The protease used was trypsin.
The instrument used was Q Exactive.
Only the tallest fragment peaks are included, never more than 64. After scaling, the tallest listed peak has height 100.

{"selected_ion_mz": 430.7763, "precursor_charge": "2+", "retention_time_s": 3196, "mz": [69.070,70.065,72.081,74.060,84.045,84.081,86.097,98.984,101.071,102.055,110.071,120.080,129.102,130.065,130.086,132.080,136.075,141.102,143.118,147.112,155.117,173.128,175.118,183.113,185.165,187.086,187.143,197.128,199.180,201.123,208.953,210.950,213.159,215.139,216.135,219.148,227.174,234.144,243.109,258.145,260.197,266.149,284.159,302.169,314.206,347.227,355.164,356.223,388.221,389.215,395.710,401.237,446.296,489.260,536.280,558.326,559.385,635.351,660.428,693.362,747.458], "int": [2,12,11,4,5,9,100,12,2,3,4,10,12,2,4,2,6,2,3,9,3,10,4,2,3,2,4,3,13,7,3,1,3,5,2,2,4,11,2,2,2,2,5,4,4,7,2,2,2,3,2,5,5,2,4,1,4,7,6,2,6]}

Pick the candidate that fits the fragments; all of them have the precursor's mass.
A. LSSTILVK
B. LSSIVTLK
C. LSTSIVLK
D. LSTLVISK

D; LSTLVISK.

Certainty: 0.99
Fragment ions: 86.097 is immonium L/I, 129.102 is y1-H2O+, 234.144 is y2+, 72.081 is immonium V, 173.128 is a2+, 147.112 is y1+, 84.081 is immonium K-NH3, 347.227 is y3+, 201.123 is b2+, 660.428 is y6+, 747.458 is y7+, 215.139 is y4-NH3++, 446.296 is y4+, 284.159 is b3-H2O+, 401.237 is internal-STLV, 314.206 is internal-TLV, 74.060 is immonium T, 130.086 is y1-NH3+, 302.169 is b3+, 559.385 is y5+, 185.165 is internal-LV-CO, 213.159 is internal-LV, 216.135 is y2-H2O+, 183.113 is b2-H2O+